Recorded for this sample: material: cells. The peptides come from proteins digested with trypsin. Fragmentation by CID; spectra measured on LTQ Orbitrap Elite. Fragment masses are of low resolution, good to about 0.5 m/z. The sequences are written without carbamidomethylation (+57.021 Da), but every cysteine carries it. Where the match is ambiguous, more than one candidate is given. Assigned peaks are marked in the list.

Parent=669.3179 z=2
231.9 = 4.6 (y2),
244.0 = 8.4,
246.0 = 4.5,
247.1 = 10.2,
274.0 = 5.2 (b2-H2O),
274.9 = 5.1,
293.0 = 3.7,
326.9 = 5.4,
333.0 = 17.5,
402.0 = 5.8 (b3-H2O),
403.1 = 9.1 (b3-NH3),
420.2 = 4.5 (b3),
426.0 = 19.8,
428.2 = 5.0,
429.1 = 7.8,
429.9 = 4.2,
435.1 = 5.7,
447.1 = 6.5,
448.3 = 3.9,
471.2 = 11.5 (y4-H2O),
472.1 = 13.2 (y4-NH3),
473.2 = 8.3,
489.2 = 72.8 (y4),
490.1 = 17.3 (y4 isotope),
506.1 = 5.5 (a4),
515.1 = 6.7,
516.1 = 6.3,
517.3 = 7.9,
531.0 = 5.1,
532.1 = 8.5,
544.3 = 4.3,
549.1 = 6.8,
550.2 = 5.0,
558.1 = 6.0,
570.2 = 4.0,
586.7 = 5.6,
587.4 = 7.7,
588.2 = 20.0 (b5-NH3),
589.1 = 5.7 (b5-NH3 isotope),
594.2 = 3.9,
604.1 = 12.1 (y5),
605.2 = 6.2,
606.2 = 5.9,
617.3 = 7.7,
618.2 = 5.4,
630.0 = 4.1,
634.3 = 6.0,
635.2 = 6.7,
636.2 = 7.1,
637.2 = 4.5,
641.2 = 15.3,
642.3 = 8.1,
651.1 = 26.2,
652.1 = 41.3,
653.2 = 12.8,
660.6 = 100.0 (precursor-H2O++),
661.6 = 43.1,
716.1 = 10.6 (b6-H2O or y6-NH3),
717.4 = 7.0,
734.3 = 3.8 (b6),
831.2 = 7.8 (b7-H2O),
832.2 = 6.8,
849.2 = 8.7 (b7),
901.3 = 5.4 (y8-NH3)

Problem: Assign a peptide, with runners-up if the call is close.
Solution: QYQNAEDTRGR
Confidence in the match: confident, 99%

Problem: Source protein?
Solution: NADH-quinone oxidoreductase subunit G (nuoG, Q8XCX2), residues 52 to 62.

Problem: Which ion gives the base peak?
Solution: The peak at m/z 660.6 is the ion precursor-H2O++, which here means the whole peptide after loss of water.

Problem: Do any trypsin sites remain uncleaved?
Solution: Missed after R9; count 1.